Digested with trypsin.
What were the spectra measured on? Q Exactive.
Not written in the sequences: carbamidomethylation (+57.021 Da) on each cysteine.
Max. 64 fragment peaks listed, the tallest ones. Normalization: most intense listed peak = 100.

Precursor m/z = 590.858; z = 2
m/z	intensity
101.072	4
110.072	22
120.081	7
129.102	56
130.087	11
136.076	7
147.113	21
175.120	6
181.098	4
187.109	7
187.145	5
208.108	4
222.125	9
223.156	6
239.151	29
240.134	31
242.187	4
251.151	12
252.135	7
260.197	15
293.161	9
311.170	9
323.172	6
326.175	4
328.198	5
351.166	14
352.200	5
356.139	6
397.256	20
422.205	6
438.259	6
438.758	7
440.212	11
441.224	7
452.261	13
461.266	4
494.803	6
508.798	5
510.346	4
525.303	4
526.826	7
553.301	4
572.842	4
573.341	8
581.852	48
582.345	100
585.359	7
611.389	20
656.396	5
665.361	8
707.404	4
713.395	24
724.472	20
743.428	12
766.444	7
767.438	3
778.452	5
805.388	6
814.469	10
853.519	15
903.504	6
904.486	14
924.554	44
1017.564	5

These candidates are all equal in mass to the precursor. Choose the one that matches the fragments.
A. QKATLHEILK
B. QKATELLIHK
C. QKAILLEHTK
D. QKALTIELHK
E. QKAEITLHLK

QKAEITLHLK, choice E. Series b and y, matched ions: 7 for A, 7 for B, 5 for C, 6 for D and 11 for E.

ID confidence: 99%
Annotated peaks: 101.07 = a1 | 110.07 = immonium H | 129.10 = y1-H2O | 130.09 = y1-NH3 | 147.11 = y1 | 223.16 = LH-CO internal | 239.15 = b2-H2O | 240.13 = b2-NH3 | 242.19 = y2-H2O | 251.15 = LH internal | 260.20 = y2 | 311.17 = b3-NH3 | 328.20 = b3 | 352.20 = TLH internal | 397.26 = y3 | 440.21 = b4-NH3 | 452.26 = b8-H2O²⁺ | 461.27 = b8²⁺ | 508.80 = b9-H2O²⁺ | 510.35 = y4 | 526.83 = y9²⁺ | 553.30 = b5-NH3 | 581.85 = precursor-H2O²⁺ | 582.35 = precursor-NH3²⁺ | 611.39 = y5 | 724.47 = y6 | 766.44 = b7-H2O | 767.44 = b7-NH3 | 853.52 = y7 | 903.50 = b8-H2O | 904.49 = b8-NH3 | 924.55 = y8